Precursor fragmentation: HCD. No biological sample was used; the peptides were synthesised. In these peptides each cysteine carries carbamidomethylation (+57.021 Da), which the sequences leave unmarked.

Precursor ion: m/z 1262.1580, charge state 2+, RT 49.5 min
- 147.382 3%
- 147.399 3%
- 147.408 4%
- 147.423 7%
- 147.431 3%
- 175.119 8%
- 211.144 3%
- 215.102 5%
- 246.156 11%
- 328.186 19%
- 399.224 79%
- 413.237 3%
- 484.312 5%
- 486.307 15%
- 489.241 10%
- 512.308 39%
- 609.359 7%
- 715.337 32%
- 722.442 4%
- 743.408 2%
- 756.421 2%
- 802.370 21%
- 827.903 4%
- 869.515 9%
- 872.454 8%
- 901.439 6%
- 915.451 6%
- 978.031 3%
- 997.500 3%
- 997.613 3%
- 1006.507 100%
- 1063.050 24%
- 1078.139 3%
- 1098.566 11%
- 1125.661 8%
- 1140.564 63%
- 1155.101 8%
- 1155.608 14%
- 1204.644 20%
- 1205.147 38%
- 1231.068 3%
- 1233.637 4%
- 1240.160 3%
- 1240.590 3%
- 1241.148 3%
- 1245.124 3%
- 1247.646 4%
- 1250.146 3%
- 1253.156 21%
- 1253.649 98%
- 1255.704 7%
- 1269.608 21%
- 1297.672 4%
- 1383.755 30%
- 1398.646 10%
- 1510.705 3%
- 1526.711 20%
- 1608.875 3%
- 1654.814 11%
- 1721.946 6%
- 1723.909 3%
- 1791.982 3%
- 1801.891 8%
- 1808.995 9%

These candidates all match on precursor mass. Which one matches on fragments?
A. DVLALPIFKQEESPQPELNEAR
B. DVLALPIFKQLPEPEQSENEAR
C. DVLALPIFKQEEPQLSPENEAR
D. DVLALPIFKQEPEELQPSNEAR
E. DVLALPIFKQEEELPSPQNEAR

C, peptide DVLALPIFKQEEPQLSPENEAR. The b and y ions that match come to 26 for A, 23 for B, 31 for C, 24 for D and 26 for E.

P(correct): 0.99
Fragment assignments:
ion	m/z
y17++	1006.507
precursor-NH3++	1253.649
b4+	399.224
y10+	1140.564
b5+	512.308
y21++ iso1	1205.147
y6+	715.337
b12+	1383.755
y18++	1063.050
precursor-H2O++	1253.156
y11+	1269.608
y7+	802.370
y13+	1526.711
y21++	1204.644
b3+	328.186
internal-PIFK	486.307
y20++ iso1	1155.608
y14+	1654.814
y19++	1098.566
y2+	246.156
y12+	1398.646
y4+	489.241
b8+	869.515
b16+	1808.995
y20++	1155.101
b10+	1125.661
y1+	175.119
b6+	609.359
y15++	901.439
b15+	1721.946
y8+	915.451
b2+	215.102
a5+	484.312
b7+	722.442
y14++	827.903
y17-H2O++	997.500
b9+	997.613
b14+	1608.875
internal-LP	211.144
internal-PIFKQE	743.408